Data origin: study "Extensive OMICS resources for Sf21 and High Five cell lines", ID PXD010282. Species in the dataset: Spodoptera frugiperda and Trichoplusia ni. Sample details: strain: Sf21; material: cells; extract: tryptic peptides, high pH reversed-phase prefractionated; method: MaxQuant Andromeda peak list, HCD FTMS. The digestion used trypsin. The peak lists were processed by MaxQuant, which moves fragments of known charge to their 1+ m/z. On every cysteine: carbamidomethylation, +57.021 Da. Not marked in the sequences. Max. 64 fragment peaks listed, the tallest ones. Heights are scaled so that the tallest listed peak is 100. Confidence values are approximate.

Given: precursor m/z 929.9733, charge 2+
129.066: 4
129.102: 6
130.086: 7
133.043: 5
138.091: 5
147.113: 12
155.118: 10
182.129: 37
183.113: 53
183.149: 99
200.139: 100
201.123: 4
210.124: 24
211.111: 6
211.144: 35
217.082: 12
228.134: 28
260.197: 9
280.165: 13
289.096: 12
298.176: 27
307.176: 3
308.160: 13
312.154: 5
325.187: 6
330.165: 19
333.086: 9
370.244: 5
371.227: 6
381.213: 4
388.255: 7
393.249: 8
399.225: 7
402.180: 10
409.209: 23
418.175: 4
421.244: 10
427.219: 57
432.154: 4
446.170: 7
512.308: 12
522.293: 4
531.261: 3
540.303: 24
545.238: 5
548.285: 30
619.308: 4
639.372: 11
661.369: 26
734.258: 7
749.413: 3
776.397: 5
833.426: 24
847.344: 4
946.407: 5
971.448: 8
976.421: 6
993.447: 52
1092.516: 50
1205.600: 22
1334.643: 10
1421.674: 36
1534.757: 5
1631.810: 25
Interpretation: QVPISEIVCGDICQIK (99%)
Modifications: only the fixed ones
Formula: C79H135N21O26S2
Precursor mass error: -0.4 ppm
Share of listed intensity explained: 84%
Bonds covered: 13 of 15
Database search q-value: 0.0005
Residues the ladder does not order: Q1-V2, C9-G10
Peaks accounted for:
129.066: 4 [none]
129.102: 6 [y1-18]
130.086: 7 [y1-17]
133.043: 5 [imm C(cam)]
138.091: 5 [none]
147.113: 12 [y1]
155.118: 10 [none]
182.129: 37 [none]
183.113: 53 [int. IS-18]
183.149: 99 [int. PI-28]
200.139: 100 [a2]
201.123: 4 [int. IS]
210.124: 24 [b2-18]
211.111: 6 [none]
211.144: 35 [int. PI]
217.082: 12 [int. SE]
228.134: 28 [b2]
260.197: 9 [y2]
280.165: 13 [int. PIS-18]
289.096: 12 [int. CQ]
298.176: 27 [int. PIS]
307.176: 3 [b3-18]
308.160: 13 [b3-17]
312.154: 5 [int. ISE-18]
325.187: 6 [b3]
330.165: 19 [int. ISE]
333.086: 9 [int. CGD]
370.244: 5 [y3-18]
371.227: 6 [y3-17]
381.213: 4 [none]
388.255: 7 [y3]
393.249: 8 [none]
399.225: 7 [none]
402.180: 10 [int. ICQ]
409.209: 23 [none]
418.175: 4 [none]
421.244: 10 [b4-17]
427.219: 57 [int. PISE]
432.154: 4 [int. VCGD]
446.170: 7 [int. CGDI]
512.308: 12 [none]
522.293: 4 [none]
531.261: 3 [y4-17]
540.303: 24 [int. PISEI]
545.238: 5 [none]
548.285: 30 [y4]
619.308: 4 [none]
639.372: 11 [int. PISEIV]
661.369: 26 [y5]
734.258: 7 [none]
749.413: 3 [b7-18]
776.397: 5 [y6]
833.426: 24 [none]
847.344: 4 [none]
946.407: 5 [none]
971.448: 8 [none]
976.421: 6 [y8-17]
993.447: 52 [y8]
1092.516: 50 [y9]
1205.600: 22 [y10]
1334.643: 10 [y11]
1421.674: 36 [y12]
1534.757: 5 [y13]
1631.810: 25 [y14]